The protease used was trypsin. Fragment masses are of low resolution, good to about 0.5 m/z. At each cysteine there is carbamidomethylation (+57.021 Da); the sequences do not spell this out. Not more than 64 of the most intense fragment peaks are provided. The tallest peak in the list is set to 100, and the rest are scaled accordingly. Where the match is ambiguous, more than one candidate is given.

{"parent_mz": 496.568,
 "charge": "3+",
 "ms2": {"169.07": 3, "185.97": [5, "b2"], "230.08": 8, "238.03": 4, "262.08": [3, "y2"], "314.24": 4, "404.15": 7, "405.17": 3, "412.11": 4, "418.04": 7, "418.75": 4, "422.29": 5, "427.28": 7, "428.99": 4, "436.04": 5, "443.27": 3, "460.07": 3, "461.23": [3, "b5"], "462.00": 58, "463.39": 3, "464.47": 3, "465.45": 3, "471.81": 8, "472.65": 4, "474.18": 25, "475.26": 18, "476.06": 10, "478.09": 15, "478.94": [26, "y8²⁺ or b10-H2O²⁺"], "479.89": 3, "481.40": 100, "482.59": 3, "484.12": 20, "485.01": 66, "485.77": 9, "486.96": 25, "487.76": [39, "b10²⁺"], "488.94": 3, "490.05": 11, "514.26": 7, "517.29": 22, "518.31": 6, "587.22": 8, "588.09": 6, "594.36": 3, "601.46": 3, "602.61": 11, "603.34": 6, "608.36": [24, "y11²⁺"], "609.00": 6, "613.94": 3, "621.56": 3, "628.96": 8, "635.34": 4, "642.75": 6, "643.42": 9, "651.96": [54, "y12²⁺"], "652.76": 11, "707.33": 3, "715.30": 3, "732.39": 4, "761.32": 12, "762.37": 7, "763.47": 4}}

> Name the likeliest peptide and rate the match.
GQSGMAITDLHDSR
Posterior probability: 99%

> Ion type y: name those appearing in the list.
y2, y11 and y12.

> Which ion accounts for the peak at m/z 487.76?
mz=487.76; ion=b10²⁺; description=the first 10 residues (GQSGMAITDL), charge 2+